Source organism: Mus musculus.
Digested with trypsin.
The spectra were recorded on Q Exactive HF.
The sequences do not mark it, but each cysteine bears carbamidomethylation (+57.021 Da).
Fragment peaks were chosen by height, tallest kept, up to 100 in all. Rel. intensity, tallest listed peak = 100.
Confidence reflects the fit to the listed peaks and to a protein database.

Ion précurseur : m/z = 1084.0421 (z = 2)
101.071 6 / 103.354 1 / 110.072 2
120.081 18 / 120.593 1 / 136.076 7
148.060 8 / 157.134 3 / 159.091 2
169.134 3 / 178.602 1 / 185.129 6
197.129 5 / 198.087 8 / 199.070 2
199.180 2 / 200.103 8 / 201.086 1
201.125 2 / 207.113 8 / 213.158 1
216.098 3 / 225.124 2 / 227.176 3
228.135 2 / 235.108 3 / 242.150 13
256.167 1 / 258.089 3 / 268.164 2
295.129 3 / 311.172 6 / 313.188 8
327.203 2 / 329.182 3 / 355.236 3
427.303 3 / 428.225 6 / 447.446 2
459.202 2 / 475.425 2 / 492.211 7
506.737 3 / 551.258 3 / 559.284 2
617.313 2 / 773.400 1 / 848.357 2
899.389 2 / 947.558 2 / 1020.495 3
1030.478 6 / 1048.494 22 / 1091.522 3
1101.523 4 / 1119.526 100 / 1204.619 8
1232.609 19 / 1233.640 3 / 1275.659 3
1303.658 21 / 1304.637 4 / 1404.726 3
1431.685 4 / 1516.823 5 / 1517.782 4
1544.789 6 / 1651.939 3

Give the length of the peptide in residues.
19 amino acid residues.

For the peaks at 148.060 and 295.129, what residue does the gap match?
For a gap of 147.069, the match is phenylalanine (F), with residue mass 147.068.

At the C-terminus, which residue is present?
E = glutamate.

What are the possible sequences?
1. EAARPCYSLALAQLLQSFE | 0.99

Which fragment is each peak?
101.071 is Q immonium; 120.081 is F immonium; 136.076 is Y immonium; 148.060 is y1; 157.134 is internal-LA-CO; 185.129 is internal-LA; 198.087 is internal-QS-H2O; 199.180 is internal-LL-CO; 200.103 is internal-AQ; 201.086 is b2; 201.125 is internal-SL; 207.113 is internal-SF-CO; 216.098 is internal-QS; 227.176 is internal-LL; 235.108 is internal-SF; 242.150 is internal-QL; 256.167 is internal-ALA; 258.089 is internal-PC; 295.129 is y2; 311.172 is internal-LQS-H2O; 313.188 is internal-LAQ; 329.182 is internal-LQS; 355.236 is internal-QLL; 428.225 is b4; 492.211 is y4-H2O; 551.258 is b10-H2O(2+); 1020.495 is a9; 1030.478 is b9-H2O; 1048.494 is b9; 1101.523 is b10-H2O; 1119.526 is b10; 1204.619 is a11; 1232.609 is b11; 1275.659 is a12; 1303.658 is b12; 1544.789 is b14

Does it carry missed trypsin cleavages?
No missed cleavages.